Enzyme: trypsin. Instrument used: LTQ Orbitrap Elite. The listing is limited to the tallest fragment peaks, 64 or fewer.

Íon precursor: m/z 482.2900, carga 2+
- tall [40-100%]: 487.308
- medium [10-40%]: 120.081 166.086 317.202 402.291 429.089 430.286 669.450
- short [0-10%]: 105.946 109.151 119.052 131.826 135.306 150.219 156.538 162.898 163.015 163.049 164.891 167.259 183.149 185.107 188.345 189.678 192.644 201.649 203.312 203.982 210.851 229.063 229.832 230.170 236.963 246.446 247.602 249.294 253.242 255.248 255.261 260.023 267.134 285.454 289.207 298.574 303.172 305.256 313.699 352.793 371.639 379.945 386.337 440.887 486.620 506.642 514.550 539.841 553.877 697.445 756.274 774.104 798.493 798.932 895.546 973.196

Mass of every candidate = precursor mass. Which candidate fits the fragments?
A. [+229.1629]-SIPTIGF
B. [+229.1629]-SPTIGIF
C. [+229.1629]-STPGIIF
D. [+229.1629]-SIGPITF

Best fit: D
Compare the matched b and y ions: 4 for A, 3 for B, 3 for C and 7 for D.

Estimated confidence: probable
Ions assigned: F immonium = 120.081 | y1 = 166.086 | whole tag = 230.170 | y2 = 267.134 | a1 = 289.207 | b1 = 317.202 | a2 = 402.291 | b2 = 430.286 | b3 = 487.308 | a5 = 669.450 | b5 = 697.445 | b6 = 798.493